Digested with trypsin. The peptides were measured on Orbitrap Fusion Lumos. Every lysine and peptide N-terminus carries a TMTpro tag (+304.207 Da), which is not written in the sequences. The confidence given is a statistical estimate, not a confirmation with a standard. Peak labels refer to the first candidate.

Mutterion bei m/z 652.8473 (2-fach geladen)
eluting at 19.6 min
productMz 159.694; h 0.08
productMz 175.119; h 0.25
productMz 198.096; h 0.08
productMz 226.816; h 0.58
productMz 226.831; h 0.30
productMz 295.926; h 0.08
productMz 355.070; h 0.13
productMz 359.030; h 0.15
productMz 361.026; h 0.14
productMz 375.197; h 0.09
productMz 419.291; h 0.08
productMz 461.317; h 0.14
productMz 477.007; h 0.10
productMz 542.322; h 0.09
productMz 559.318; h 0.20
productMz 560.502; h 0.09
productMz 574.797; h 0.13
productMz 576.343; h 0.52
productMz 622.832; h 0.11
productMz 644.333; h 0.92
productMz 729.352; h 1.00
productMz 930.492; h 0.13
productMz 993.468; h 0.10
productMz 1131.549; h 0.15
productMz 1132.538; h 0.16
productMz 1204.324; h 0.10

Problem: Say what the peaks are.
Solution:
y(1) +R	175.119
y(3) +AE	375.197
y(6) +PQE	729.352
b(1) +R	461.317
b(2) +D	576.343
b(5) +PQE	930.492
b(2)-NH3	559.318
precursor-NH3 2+	644.333

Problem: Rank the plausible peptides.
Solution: RDPQEAER
How sure: 0.85
Next best: n/a